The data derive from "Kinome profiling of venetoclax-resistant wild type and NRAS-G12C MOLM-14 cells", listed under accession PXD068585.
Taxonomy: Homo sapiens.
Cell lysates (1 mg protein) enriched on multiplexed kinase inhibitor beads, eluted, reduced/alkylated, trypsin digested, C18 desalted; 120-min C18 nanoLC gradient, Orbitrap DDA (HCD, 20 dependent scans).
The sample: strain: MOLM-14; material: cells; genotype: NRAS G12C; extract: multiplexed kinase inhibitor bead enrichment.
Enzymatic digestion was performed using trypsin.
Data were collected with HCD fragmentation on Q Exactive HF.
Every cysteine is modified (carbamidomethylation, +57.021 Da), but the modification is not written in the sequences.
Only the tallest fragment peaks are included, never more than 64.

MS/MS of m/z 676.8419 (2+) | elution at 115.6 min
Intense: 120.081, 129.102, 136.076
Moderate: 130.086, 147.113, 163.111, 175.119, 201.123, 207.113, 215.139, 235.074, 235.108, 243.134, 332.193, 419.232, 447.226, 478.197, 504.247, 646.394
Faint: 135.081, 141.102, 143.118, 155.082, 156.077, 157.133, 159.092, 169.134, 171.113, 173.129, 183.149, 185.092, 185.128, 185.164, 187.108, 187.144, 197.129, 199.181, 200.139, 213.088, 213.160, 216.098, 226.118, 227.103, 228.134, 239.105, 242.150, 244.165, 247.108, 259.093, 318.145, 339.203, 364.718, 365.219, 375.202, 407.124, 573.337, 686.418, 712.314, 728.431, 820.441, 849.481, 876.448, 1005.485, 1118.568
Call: YALEDDPLAAFK (0.99)
Mods: none; Chemical formula: C63H93N13O20; Intensity explained: 43%; Bond coverage: 6 of 11; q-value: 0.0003; Protein match: Mitochondrial import inner membrane translocase subunit TIM50 (TIMM50, Q3ZCQ8); Protein's organism: Homo sapiens; Peptide ends: one end was not made by the enzyme; Residues whose order the peaks leave open: Y1-A2, P7-A9, A10-F11
Peak labels: {"120.081": "imm. F", "129.102": "y1-H2O", "130.086": "y1-NH3", "136.076": "imm. Y", "147.113": "y1", "207.113": "a2", "235.108": "b2", "365.219": "y3", "419.232": "y4-NH3", "646.394": "y6", "876.448": "y8", "1005.485": "y9", "1118.568": "y10"}